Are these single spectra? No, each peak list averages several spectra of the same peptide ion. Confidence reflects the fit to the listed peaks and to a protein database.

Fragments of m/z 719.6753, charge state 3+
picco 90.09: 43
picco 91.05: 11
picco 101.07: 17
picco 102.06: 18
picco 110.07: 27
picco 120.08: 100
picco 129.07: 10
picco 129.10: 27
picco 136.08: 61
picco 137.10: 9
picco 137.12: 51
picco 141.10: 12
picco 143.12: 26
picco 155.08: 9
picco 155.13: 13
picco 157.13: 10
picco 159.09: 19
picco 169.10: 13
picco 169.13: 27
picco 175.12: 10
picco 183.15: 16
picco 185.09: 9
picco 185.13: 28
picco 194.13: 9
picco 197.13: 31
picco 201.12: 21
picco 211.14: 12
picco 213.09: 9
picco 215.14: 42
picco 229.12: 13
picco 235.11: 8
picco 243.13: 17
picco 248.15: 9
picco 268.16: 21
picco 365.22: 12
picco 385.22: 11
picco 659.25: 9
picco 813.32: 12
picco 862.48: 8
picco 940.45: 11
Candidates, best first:
- YEEDNSPLGVIGSFTYTEK[Label:13C(6)15N(2)] | low
Fragment ions: 102.06 = imm. E, 120.08 = imm. F, 136.08 = imm. Y, 137.12 = y1-H2O, 155.13 = y1, 268.16 = int PLG, 385.22 = y3, 940.45 = y8

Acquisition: The sample analysed here came from Escherichia coli. Fragmentation method: HCD.